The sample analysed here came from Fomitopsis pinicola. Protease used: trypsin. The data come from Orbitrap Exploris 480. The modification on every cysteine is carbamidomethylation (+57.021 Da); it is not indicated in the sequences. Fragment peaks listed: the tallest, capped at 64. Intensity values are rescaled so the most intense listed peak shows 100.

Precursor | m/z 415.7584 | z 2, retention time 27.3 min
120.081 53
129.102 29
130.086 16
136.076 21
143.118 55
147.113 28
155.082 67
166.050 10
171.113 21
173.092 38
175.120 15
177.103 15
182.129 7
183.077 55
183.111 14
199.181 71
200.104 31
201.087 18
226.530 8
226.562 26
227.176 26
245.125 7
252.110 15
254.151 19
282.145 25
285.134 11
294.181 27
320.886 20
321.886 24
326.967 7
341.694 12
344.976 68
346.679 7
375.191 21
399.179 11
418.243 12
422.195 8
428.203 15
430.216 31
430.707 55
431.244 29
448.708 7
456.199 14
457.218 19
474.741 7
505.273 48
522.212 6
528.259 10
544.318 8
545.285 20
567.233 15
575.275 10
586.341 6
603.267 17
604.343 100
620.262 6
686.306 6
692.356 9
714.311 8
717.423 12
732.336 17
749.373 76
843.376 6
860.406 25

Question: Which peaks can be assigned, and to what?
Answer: y1 at 175.120 | a2 at 199.181 | b2 at 227.176 | y2-NH3 at 245.125 | y4 at 418.243 | y5 at 505.273 | y6-H2O at 586.341 | y6 at 604.343 | y7 at 717.423

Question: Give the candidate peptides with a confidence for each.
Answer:
* LIVSGVSR (0.98)

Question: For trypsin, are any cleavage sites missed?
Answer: Zero missed sites.

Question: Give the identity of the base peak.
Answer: m/z 604.343 represents y6, namely the last 6 residues (VSGVSR), charge 1+.

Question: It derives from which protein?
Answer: RRM domain-containing protein (DAEQUDRAFT_726114, A0A165QQU2, Daedalea quercina), residues 97 to 104.